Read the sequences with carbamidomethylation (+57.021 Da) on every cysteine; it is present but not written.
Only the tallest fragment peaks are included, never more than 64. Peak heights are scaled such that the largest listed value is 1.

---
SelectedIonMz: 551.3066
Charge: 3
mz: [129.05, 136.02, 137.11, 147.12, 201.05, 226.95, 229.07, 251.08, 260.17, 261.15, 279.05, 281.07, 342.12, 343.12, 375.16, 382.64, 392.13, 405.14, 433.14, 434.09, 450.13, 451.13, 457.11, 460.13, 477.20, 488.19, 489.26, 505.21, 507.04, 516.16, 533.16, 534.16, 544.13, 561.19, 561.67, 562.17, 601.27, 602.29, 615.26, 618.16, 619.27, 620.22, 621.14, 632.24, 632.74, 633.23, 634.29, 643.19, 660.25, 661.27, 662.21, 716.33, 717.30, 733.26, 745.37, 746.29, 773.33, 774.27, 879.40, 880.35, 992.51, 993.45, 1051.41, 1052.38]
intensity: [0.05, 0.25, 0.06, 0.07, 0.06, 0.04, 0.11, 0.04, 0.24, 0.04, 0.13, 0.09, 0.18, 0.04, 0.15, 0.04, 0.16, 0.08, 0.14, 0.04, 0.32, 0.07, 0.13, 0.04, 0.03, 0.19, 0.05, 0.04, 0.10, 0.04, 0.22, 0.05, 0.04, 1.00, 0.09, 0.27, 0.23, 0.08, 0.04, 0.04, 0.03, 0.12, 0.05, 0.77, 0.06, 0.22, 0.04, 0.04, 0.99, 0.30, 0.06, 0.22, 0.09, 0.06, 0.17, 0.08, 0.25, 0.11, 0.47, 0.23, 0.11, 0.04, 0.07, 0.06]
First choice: REFQVIYDLLDIK
How sure: near certain
Not ruled out: nothing close
PTMs: none
Chemical formula: C77H122N18O22
Bond coverage: 10 of 12
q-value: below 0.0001
Protein's organism: Trichodesmium erythraeum
Neutral mass: 1650.898 Da
Order not fixed by the main ion series: R1-F3
What each peak is:
561.19: b4
660.25: b5
632.24: a5
879.40: y7
661.27: b5 iso1
136.02: immonium Y
773.33: b6
260.17: y2
601.27: y5
880.35: y7 iso1
716.33: y6
533.16: a4
488.19: y4
375.16: y3
433.14: b3
774.27: b6 iso1
992.51: y8
717.30: y6 iso1
281.07: b4^2
602.29: y5 iso1
405.14: a3
147.12: y1
1051.41: b8
1052.38: b8 iso1
489.26: y4 iso1
643.19: b5-NH3
993.45: y8 iso1
544.13: b4-NH3
434.09: b3 iso1

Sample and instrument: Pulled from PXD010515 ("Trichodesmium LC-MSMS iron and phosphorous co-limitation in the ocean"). Derived from Trichodesmium erythraeum IMS101. The sample: strain: IMS101. Enzyme: trypsin. Spectrometer: Orbitrap Fusion. Fragment m/z values are accurate only to about 0.5.